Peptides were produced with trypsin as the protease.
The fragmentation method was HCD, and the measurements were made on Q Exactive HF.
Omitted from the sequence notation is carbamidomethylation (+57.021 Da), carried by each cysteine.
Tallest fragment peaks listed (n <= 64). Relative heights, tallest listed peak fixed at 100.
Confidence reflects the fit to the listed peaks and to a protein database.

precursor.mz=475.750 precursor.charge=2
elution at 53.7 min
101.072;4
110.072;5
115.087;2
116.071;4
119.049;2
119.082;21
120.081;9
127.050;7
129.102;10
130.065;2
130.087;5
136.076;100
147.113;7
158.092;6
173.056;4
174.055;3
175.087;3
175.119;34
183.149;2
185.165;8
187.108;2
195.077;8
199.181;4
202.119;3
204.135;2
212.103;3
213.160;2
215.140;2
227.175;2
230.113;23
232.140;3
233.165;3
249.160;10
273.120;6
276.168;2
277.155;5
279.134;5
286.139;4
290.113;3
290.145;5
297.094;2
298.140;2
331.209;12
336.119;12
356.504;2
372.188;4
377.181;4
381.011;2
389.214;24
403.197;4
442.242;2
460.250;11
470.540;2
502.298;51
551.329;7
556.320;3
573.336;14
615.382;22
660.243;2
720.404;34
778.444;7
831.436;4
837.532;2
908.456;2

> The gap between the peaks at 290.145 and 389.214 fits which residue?
The separation is 99.069, consistent with valine (V) at residue mass 99.068.

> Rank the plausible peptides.
#1 GDYLIVDR (0.99)

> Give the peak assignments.
* 136.076 = imm Y
* 158.092 = y_1-17
* 173.056 = b_2
* 175.119 = y_1
* 185.165 = internal IV-28
* 199.181 = internal LI-28
* 213.160 = internal IV
* 227.175 = internal LI
* 249.160 = internal YL-28
* 273.120 = y_2-17
* 277.155 = internal YL
* 290.145 = y_2
* 336.119 = b_3
* 372.188 = y_3-17
* 389.214 = y_3
* 502.298 = y_4
* 615.382 = y_5
* 778.444 = y_6

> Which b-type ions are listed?
b2 and b3.

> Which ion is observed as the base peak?
It is imm Y at m/z 136.076: the immonium ion of tyrosine.

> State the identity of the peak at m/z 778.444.
m/z 778.444 is y_6: the last 6 residues (YLIVDR), charge 1+.

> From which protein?
Probable plastid-lipid-associated protein 11, chloroplastic (PAP11, O81304, Arabidopsis thaliana), residues 195 to 202; number of other genes with the same peptide: 1.